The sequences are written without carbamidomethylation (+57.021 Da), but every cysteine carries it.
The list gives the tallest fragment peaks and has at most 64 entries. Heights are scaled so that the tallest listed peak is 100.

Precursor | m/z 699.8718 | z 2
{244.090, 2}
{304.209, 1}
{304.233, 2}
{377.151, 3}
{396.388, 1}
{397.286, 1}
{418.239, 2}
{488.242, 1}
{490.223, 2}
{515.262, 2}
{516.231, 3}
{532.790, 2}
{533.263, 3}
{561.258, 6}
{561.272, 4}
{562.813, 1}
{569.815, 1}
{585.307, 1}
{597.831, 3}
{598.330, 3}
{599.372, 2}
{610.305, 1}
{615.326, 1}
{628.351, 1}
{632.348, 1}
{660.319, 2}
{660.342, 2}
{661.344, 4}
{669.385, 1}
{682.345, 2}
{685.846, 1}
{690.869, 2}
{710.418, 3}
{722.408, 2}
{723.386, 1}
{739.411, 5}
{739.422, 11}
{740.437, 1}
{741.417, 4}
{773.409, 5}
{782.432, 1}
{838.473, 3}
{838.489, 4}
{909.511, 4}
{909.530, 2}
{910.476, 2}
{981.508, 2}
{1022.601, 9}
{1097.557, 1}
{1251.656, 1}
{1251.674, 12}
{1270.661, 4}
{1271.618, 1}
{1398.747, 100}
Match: FGGDLAVIHADRK
Probability: 0.99
Molecular formula: C62H99N19O18
Share of listed intensity explained: 69%
Residues the ladder does not order: G3-D4, D11-K13
Interpreted peaks: 418.239 y3, 739.422 y6, 838.489 y7, 909.530 y8, 1022.601 y9, 597.831 y11^2, 1251.674 y12, 377.151 b4, 490.223 b5, 561.272 b6, 660.342 b7, 773.409 b8, 910.476 b9, 981.508 b10, 722.408 y6-NH3, 690.869 precursor-H2O^2, 1398.747 precursor, 598.330 y11^2 isotope

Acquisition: The biological material was derived from Caulobacter vibrioides. The sample: material: whole cells (total protein fraction). Digestion: trypsin. For these measurements the instrument was timsTOF Pro.